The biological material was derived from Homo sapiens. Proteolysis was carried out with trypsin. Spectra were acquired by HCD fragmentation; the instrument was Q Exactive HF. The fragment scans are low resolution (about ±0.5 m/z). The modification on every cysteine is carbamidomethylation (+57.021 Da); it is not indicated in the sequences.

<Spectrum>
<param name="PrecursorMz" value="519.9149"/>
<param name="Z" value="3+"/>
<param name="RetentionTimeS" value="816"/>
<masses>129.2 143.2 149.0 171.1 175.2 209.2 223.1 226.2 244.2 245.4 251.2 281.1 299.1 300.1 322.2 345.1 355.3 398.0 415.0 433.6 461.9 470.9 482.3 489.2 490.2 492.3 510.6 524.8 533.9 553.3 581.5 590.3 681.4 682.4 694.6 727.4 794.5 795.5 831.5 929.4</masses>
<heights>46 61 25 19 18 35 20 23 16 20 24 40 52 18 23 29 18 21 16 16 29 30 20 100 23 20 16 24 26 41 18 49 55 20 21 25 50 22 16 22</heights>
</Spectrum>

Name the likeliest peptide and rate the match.
GIAHLHSDHTPCGR, 99%

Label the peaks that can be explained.
143.2 (a2), 171.1 (b2), 175.2 (y1), 245.4 (y4^2), 489.2 (y4), 490.2 (y4 isotope), 492.3 (b5), 524.8 (y9-H2O^2), 533.9 (y9^2), 581.5 (y10-H2O^2), 590.3 (y5), 694.6 (y12^2), 727.4 (y6), 831.5 (b8), 929.4 (y8)